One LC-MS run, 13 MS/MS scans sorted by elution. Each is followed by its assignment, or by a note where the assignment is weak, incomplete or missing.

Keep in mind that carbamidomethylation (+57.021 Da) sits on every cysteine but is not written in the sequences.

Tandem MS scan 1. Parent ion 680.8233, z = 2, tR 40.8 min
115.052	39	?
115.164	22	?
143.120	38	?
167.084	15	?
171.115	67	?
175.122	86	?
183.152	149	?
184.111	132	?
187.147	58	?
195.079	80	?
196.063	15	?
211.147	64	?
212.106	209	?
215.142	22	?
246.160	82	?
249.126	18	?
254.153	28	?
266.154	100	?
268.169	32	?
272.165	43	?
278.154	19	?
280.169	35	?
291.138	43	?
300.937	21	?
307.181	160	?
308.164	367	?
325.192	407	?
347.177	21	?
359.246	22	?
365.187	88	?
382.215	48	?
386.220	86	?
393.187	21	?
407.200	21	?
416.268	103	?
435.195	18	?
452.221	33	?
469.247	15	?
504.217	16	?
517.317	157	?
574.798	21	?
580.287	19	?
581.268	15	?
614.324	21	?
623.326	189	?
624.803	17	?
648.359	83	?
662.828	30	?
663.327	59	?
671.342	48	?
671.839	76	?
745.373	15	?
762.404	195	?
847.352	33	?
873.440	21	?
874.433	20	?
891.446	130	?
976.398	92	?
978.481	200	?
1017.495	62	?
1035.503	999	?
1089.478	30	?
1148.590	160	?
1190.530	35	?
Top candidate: no peptide assigned

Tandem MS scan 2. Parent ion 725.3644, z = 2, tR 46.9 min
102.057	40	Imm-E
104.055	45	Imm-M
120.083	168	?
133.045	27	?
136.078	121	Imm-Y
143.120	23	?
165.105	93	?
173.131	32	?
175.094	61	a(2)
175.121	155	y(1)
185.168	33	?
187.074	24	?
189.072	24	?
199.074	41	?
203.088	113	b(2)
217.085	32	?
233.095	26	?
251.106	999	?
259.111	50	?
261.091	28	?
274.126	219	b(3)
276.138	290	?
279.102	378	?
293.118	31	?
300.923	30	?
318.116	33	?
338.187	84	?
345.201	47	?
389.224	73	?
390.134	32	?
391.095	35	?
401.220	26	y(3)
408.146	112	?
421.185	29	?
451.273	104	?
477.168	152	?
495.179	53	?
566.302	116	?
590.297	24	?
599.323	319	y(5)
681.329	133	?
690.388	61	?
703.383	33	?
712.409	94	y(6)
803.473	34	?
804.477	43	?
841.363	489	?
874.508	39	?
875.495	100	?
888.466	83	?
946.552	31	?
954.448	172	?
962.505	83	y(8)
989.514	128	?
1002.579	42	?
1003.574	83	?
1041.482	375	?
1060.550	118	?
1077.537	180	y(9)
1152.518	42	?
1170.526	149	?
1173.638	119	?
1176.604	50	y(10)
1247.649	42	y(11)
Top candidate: MAAVDSYIPTPER
Assignment confidence: 99%

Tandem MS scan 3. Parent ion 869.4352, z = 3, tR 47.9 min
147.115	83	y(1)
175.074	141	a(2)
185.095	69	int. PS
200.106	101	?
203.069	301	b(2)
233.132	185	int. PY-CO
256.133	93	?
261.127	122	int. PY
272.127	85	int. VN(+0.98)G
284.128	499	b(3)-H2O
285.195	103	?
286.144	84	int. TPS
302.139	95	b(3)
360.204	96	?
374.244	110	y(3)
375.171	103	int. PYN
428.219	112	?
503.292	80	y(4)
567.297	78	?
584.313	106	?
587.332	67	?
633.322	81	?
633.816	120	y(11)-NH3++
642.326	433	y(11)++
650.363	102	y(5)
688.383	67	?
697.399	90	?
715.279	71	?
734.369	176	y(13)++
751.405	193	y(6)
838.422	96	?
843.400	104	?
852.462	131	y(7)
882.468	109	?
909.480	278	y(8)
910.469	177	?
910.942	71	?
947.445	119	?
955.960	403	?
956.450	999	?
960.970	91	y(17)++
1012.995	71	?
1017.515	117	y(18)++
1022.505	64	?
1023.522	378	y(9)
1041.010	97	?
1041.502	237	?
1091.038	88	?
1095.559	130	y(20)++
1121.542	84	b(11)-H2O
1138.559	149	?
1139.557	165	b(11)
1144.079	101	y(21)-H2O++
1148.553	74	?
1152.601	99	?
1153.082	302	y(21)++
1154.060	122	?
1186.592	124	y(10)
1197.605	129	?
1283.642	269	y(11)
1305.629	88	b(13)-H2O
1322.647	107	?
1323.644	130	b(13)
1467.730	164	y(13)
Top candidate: DSVN(+0.98)GVLTHNTPSPYNGTTFENIK
Assignment confidence: 70%
Other possibilities: DSVNGVLTHNTPSPYNGTTFENIK selected as M+1 - 15%
The extra dalton could be deamidation or an isotope peak.

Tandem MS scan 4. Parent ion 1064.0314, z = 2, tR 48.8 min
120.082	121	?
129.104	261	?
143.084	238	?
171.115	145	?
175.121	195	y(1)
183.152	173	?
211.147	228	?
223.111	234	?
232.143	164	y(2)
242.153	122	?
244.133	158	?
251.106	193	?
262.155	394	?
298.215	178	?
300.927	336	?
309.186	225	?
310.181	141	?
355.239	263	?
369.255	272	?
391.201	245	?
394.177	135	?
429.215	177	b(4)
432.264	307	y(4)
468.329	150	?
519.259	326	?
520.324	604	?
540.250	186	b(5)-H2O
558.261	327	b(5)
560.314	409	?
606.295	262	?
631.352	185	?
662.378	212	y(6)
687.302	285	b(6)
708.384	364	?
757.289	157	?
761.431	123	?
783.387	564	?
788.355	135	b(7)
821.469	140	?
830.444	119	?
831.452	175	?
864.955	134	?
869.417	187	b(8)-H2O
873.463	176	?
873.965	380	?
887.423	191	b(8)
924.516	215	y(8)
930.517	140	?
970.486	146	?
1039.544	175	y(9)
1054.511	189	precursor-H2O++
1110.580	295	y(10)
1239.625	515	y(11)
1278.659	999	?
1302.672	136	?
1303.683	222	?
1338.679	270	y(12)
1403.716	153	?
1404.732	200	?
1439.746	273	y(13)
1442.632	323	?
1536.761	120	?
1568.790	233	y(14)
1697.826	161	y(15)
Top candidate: ANDKEETVEADYVMVTVGR selected as M+1
Assignment confidence: 99%

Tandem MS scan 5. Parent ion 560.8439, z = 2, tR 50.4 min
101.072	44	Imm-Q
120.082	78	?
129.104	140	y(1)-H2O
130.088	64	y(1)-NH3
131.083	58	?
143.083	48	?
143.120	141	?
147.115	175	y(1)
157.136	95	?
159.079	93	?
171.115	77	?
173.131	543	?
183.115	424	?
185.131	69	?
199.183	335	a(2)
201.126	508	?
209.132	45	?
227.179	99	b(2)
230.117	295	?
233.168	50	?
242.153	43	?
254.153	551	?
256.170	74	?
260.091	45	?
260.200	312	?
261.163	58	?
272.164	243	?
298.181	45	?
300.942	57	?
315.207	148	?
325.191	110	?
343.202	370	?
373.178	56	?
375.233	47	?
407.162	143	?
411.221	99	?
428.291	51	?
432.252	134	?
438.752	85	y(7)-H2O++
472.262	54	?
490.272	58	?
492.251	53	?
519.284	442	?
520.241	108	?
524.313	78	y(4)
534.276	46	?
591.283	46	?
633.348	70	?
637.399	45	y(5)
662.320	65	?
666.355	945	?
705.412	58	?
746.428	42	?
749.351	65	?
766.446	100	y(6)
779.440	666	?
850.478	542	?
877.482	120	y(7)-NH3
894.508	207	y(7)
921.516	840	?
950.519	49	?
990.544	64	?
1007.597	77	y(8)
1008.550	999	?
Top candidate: ILQEILTYK
Assignment confidence: 90%

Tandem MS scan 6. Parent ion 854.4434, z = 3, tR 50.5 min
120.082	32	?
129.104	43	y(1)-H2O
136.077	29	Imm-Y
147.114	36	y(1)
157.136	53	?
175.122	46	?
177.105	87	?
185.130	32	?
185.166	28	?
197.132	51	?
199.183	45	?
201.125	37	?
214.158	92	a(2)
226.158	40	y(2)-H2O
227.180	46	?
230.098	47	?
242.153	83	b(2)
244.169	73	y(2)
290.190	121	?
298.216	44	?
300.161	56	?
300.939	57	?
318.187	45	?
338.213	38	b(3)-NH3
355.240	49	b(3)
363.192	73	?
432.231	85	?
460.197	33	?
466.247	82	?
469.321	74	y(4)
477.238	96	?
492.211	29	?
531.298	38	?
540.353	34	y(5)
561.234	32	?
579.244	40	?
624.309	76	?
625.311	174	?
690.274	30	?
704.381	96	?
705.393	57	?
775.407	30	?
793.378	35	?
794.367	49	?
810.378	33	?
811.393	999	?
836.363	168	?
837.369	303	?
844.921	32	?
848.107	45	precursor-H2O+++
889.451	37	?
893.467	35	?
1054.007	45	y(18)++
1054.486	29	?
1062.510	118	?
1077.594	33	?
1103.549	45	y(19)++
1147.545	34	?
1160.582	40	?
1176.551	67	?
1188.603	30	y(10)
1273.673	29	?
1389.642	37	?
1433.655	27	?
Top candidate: QLIVN(+0.98)DMTVLDENDQQYAPKPK selected as M+1
Assignment confidence: 40%
Other possibilities: QLIVNDMTVLDEN(+0.98)DQQYAPKPK selected as M+1 - 20%; QLIVNDMTVLDENDQQYAPKPK selected as M+2 - 10%; QLIVNDMTVLDENDQ(+0.98)QYAPKPK selected as M+1 - 10%; something unlisted - 20%
The extra dalton could be deamidation or an isotope peak.

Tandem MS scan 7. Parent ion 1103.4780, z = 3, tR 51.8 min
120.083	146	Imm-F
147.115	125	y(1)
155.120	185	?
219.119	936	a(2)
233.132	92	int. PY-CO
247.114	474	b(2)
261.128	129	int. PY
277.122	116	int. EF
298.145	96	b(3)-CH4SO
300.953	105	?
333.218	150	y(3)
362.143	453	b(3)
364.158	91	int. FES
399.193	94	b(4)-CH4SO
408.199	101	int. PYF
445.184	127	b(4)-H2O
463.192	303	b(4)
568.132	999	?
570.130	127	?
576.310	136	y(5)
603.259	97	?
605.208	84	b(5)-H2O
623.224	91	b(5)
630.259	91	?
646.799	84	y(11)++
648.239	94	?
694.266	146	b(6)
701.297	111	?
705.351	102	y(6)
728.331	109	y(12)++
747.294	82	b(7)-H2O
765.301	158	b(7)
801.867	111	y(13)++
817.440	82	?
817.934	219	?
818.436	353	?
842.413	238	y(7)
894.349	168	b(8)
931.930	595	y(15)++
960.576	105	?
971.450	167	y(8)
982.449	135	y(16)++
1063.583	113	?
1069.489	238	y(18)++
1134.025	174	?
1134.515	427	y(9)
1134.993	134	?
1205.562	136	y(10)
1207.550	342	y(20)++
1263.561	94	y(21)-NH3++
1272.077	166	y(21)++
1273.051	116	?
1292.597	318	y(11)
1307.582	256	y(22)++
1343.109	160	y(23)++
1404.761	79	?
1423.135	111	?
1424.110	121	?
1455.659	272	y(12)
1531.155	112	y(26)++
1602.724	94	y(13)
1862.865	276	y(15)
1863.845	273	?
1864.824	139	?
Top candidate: M(+15.99)VDTCAAEFESSTPYFYSAYEHENESVK selected as M+1
Assignment confidence: 99%

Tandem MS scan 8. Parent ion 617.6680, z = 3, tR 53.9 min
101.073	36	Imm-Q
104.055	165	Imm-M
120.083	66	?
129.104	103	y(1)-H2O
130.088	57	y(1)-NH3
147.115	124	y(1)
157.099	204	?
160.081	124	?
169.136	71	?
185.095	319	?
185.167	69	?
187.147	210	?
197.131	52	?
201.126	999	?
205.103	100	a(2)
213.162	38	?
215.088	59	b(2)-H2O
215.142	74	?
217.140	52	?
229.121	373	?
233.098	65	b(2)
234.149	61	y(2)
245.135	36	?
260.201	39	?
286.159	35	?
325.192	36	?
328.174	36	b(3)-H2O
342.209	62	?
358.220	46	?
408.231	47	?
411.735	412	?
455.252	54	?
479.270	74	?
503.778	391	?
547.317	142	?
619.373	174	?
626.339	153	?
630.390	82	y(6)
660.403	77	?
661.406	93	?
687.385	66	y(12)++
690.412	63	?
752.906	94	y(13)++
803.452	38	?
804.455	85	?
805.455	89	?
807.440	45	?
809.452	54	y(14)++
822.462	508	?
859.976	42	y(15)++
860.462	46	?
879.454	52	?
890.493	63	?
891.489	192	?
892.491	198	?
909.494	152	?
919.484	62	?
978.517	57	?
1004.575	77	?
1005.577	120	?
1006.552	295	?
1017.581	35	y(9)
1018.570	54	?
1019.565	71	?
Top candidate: MTLMDQLQMKPLSVSK selected as M+1
Assignment confidence: 90%

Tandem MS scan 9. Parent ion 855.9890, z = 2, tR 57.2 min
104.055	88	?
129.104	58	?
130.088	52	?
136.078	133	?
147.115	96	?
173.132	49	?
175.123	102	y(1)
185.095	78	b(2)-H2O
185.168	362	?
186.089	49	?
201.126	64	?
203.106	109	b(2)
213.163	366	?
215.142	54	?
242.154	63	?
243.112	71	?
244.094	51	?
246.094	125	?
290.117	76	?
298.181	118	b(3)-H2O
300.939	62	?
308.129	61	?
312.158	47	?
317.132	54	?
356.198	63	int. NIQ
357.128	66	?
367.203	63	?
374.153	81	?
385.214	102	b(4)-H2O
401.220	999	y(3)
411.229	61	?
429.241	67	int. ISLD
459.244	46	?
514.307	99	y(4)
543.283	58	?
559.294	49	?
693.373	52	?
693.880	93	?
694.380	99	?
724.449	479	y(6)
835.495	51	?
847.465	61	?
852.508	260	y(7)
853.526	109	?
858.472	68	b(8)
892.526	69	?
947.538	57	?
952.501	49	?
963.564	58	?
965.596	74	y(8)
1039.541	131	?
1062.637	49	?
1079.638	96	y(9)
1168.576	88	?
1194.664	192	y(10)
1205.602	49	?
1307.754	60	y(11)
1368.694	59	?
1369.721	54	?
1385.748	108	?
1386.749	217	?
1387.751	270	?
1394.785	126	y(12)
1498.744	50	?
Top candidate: TTISLDNIQPLIPER selected as M+1
Assignment confidence: 99%

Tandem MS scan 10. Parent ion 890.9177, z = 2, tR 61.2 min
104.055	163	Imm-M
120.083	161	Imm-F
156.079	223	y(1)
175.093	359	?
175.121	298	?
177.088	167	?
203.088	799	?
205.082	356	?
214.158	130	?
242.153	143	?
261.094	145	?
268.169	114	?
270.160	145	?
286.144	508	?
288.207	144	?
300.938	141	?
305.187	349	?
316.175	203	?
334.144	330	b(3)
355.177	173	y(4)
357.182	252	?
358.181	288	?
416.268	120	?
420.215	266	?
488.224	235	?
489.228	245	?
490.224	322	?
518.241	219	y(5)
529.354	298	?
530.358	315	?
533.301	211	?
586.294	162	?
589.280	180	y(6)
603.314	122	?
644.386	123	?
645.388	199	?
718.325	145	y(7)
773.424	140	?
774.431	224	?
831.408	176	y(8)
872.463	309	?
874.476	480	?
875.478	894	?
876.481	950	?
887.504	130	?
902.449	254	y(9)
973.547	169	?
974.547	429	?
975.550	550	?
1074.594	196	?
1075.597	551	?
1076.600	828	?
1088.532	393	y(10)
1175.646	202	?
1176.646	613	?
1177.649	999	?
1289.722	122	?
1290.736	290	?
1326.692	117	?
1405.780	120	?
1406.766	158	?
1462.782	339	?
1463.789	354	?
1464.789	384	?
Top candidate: FGEMEVWALEAYGAAH
Assignment confidence: 90%

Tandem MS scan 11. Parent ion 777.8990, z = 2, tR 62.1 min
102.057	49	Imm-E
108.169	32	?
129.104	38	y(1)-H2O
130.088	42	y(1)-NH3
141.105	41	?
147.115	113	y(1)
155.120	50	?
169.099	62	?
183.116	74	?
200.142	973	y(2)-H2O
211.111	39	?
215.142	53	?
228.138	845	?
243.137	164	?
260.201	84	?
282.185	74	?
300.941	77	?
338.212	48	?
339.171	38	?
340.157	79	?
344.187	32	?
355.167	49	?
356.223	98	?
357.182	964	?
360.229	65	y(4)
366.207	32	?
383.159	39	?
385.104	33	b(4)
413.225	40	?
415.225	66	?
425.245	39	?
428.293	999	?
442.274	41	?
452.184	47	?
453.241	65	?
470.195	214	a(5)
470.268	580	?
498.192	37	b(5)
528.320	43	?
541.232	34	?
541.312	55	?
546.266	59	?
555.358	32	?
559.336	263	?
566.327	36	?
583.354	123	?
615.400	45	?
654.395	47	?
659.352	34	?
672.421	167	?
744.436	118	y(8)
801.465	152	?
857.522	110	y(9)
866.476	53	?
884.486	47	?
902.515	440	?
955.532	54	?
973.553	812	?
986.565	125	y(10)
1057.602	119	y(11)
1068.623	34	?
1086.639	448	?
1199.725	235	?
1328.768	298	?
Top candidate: DGN(-17.03)DLAEIEAAIAAAK
Assignment confidence: 35%
Other possibilities: something unlisted - 65%

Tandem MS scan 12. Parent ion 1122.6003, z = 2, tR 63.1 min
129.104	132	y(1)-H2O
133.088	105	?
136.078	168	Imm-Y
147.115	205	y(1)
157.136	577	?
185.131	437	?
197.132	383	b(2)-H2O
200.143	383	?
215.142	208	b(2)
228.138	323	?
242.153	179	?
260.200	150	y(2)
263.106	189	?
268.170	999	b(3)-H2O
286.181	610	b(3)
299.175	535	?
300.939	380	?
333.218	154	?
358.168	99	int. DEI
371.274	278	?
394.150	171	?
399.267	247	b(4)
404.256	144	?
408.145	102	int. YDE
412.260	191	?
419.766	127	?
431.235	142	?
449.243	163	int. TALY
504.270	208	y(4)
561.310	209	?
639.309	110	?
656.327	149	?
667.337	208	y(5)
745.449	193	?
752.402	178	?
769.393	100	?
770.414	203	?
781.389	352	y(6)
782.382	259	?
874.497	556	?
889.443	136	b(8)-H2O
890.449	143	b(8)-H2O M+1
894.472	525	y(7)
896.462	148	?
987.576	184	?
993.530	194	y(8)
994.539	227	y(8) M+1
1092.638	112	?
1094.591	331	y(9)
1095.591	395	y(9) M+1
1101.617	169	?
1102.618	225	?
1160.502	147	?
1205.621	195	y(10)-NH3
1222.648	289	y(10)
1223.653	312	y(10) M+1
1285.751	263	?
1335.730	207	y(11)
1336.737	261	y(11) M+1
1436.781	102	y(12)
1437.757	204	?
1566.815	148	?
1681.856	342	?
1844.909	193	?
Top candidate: LTALYDETLQTVLNYDEIK selected as M+2
Assignment confidence: 98%

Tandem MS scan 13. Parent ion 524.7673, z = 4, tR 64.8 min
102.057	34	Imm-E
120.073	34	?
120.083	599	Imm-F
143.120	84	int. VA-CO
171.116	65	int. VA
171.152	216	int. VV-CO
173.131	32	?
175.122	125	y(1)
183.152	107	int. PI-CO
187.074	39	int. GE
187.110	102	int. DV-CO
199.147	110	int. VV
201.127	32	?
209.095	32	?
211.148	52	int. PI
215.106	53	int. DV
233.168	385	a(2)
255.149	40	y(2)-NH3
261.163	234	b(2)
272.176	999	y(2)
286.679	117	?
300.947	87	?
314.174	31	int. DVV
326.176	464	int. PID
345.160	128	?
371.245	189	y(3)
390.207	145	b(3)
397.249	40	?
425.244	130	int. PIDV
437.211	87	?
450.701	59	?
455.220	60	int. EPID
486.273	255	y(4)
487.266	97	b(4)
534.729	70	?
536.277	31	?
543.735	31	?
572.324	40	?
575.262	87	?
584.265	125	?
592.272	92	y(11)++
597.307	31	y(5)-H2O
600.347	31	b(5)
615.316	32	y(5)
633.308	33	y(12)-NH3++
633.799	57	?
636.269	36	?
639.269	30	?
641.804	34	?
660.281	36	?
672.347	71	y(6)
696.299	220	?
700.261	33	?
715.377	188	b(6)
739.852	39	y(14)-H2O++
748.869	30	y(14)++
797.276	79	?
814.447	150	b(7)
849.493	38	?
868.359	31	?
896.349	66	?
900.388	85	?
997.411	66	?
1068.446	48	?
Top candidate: FLEPIDVVVADGFGEDVPR plus a sodium ion in place of a proton (+21.982 Da), site not determined
Assignment confidence: 90%

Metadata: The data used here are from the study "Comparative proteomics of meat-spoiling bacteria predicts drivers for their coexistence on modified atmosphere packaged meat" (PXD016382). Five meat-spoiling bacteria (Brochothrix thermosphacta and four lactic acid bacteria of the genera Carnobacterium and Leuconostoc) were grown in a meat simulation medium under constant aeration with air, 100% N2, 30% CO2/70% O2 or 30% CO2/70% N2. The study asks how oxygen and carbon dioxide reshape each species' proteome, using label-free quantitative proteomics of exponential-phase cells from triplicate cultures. Sample conditions: material: bacterial cells; medium: meat simulation medium; time: exponential growth phase. Digestion of the proteins employed trypsin. The measurements used Q Exactive HF-X as the mass spectrometer and HCD for fragmentation.